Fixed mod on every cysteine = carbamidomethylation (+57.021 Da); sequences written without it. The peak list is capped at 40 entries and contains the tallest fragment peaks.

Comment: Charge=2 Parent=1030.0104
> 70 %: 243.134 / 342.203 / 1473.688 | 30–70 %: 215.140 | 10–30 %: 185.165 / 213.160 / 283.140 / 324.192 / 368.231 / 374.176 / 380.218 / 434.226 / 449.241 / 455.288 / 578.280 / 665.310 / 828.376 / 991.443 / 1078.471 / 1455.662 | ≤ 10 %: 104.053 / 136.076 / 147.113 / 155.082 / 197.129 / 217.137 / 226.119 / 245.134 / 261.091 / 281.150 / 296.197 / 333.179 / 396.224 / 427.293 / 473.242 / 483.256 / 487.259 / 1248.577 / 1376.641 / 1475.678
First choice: ELVLMPGAGLSYYSGSTGEK
Assignment confidence: high
Modified residues: none
Molecular formula: C91H143N21O31S
Calculated mass: 2057.9980 Da
Error: +4.0 ppm
Bond coverage: 14 of 19
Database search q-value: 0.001
From protein: Outer membrane protein beta-barrel domain-containing protein (HMPREF9195_00661, A0AA87TFW9)
Termini: one end was not made by the enzyme
Order not shown by the fragments: E1-L2, G7-A8, G9-L10, G15-S16, G18-E19
Peak assignments:
- 104.053: immonium M
- 136.076: immonium Y
- 147.113: y1
- 155.082: int. PG
- 185.165: int. LV-CO
- 213.160: int. LV
- 215.140: a2
- 217.137: int. LM-CO
- 226.119: int. PGA
- 243.134: b2
- 245.134: int. LM
- 283.140: int. PGAG
- 324.192: b3-H2O
- 333.179: y3
- 342.203: b3
- 396.224: int. PGAGL
- 427.293: a4
- 434.226: y4
- 455.288: b4
- 483.256: int. PGAGLS
- 578.280: y6
- 665.310: y7
- 828.376: y8
- 991.443: y9
- 1078.471: y10
- 1248.577: y12
- 1376.641: y14
- 1473.688: y15

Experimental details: Recorded for this sample: material: cell pellet. Proteolytic enzyme: trypsin. Source instrument: Q Exactive.